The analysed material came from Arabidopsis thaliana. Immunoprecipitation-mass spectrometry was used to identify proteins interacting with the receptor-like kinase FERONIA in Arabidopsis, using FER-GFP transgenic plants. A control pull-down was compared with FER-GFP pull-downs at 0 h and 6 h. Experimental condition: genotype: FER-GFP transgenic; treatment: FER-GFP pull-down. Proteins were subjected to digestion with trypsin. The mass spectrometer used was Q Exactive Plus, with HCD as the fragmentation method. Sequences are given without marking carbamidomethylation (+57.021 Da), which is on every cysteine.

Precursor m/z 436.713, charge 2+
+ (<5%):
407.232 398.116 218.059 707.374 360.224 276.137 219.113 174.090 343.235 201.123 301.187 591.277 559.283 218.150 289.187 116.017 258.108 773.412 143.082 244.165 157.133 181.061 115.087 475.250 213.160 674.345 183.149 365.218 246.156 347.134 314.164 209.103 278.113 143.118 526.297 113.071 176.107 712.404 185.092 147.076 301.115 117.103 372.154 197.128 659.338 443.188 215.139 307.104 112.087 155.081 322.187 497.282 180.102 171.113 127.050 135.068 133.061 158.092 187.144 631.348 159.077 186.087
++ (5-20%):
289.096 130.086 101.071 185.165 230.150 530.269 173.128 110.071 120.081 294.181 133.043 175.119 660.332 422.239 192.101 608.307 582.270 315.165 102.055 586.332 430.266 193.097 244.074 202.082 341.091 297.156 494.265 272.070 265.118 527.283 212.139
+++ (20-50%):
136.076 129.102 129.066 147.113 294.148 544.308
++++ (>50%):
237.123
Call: TYNSIM(ox)K (confidence 0.99)
Modified residues: oxidation on M6; Formula: C37H61N9O13S; Bond coverage: 5 of 6; Order not fixed by the main ion series: T1-Y2
Fragment ions:
| m/z | ion |
|---|---|
| 237.12 | a2 |
| 136.08 | immonium Y |
| 129.10 | y1-H2O |
| 147.11 | y1 |
| 294.15 | y2 |
| 544.31 | y5-CH4SO |
| 130.09 | y1-NH3 |
| 230.15 | y2-CH4SO |
| 608.31 | y5 |
| 315.17 | internal NSI |
| 430.27 | y4-CH4SO |
| 297.16 | internal NSI-H2O |
| 494.27 | y4 |
| 265.12 | b2 |
| 407.23 | y3 |
| 707.37 | y6-CH4SO |
| 276.14 | y2-H2O |
| 343.24 | y3-CH4SO |
| 591.28 | y5-NH3 |